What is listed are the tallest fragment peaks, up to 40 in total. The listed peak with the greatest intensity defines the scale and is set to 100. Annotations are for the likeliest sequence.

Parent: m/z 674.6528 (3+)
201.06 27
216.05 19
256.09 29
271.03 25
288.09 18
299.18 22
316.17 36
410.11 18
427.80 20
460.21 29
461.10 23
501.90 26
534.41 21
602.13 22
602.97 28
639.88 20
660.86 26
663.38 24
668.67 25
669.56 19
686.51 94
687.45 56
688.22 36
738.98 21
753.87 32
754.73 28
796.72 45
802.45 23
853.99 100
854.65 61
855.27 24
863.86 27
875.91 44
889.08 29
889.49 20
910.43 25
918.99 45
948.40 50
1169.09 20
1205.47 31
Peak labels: y4+ = 460.21, y6+ +PE = 686.51, y8+ +FD = 948.40, y10+ +EK = 1205.47, y11++ +D = 660.86, y14++ +SIA = 796.72, y15++ +D = 853.99, b2+ +WE = 316.17, b3++ +D = 216.05, y2-NH3+ = 271.03, b10-H2O++ = 602.13, y2+ or a2+ = 288.09
Likeliest peptide: WEDSIADEKFDPETALR (confident, 99%)
Elemental formula: C89H132N22O32
Monoisotopic mass: 2020.9378 Da
Mass error: -0.6 ppm
Bonds covered: 7 of 16
Neutral mass: 2020.937 Da
Order taken from the database: W1-E2, S4-A6, E8-K9, F10-D11, P12-E13, T14-R17

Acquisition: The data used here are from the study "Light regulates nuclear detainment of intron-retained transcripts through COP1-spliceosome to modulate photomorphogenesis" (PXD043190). This one is from Arabidopsis thaliana. Sample details: genotype: DCS5 overexpression (YFP tag); treatment: immunoprecipitation bait DCS5 (YFP tag). Digested with trypsin. Spectra were recorded on Orbitrap Fusion using HCD fragmentation. Expect fragment mass errors of up to 0.5 m/z.